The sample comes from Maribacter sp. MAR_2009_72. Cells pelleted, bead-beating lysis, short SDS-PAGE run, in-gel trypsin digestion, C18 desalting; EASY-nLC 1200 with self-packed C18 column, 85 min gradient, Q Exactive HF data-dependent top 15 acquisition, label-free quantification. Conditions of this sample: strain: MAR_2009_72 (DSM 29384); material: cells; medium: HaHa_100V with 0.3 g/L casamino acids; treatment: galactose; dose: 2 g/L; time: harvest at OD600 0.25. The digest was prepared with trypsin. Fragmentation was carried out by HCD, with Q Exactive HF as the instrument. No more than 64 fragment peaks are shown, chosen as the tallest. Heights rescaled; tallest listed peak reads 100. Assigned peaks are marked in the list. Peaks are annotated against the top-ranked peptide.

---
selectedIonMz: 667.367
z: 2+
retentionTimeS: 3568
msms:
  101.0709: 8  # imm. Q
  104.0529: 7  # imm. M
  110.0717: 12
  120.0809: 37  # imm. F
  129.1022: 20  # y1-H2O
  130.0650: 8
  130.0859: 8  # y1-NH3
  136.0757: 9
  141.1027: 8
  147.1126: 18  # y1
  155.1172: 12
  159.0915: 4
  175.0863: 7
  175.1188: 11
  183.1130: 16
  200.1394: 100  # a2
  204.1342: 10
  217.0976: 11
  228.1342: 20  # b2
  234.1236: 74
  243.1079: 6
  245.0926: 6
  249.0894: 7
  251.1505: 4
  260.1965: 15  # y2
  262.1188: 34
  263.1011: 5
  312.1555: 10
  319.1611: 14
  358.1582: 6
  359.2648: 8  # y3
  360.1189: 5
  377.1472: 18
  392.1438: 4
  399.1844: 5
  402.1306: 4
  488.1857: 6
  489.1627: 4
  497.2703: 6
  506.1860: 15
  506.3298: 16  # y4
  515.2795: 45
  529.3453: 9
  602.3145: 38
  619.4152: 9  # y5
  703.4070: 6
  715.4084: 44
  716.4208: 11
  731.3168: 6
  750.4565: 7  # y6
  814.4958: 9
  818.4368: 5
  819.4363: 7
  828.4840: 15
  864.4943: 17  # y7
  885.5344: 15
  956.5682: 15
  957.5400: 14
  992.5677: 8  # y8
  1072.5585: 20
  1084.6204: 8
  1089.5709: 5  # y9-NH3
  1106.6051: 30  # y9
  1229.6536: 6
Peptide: NINQNMLFVLK - 0.99
PTMs: none; Elemental formula: C60H100N16O16S; Calculated monoisotopic mass: 1332.7224 Da; Matched intensity: 35%; Residues whose order the peaks leave open: N1-I2